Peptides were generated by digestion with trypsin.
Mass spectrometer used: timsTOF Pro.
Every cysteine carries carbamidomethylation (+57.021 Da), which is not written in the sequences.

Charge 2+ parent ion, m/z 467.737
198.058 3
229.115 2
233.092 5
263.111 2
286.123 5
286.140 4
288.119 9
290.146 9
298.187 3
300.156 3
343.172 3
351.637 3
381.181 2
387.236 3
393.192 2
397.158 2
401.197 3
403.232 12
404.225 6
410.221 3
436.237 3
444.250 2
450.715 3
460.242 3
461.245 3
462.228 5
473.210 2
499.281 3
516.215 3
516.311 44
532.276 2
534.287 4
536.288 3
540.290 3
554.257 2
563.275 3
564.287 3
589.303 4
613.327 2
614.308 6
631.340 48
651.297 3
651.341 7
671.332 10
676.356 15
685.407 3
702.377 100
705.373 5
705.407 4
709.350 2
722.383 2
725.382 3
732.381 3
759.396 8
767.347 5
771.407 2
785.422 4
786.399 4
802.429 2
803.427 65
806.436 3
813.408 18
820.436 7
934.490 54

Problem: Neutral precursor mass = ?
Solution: From (m/z − 1.00728) × 2 we get 933.459 Da.

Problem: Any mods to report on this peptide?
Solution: No reportable modification.

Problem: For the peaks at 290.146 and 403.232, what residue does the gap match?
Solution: The residue matching the gap of 113.086 is leucine or isoleucine (L/I), residue mass 113.084.

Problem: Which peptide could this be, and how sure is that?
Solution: MTADILDR (very high)

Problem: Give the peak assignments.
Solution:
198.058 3 unknown
229.115 2 unknown
233.092 5 b2
263.111 2 unknown
286.123 5 b3-H2O
286.140 4 unknown
288.119 9 TAD internal
290.146 9 y2
298.187 3 unknown
300.156 3 ADI internal
343.172 3 unknown
351.637 3 unknown
381.181 2 unknown
387.236 3 unknown
393.192 2 unknown
397.158 2 unknown
401.197 3 unknown
403.232 12 y3
404.225 6 unknown
410.221 3 unknown
436.237 3 unknown
444.250 2 unknown
450.715 3 unknown
460.242 3 unknown
461.245 3 unknown
462.228 5 unknown
473.210 2 unknown
499.281 3 y4-NH3
516.215 3 unknown
516.311 44 y4
532.276 2 unknown
534.287 4 unknown
536.288 3 unknown
540.290 3 unknown
554.257 2 unknown
563.275 3 unknown
564.287 3 unknown
589.303 4 unknown
613.327 2 y5-H2O
614.308 6 y5-NH3
631.340 48 y5
651.297 3 unknown
651.341 7 unknown
671.332 10 unknown
676.356 15 unknown
685.407 3 unknown
702.377 100 y6
705.373 5 unknown
705.407 4 unknown
709.350 2 unknown
722.383 2 unknown
725.382 3 unknown
732.381 3 unknown
759.396 8 unknown
767.347 5 unknown
771.407 2 unknown
785.422 4 y7-H2O
786.399 4 y7-NH3
802.429 2 unknown
803.427 65 y7
806.436 3 unknown
813.408 18 unknown
820.436 7 unknown
934.490 54 unknown

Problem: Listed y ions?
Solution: y2, y3, y4, y5, y6 and y7.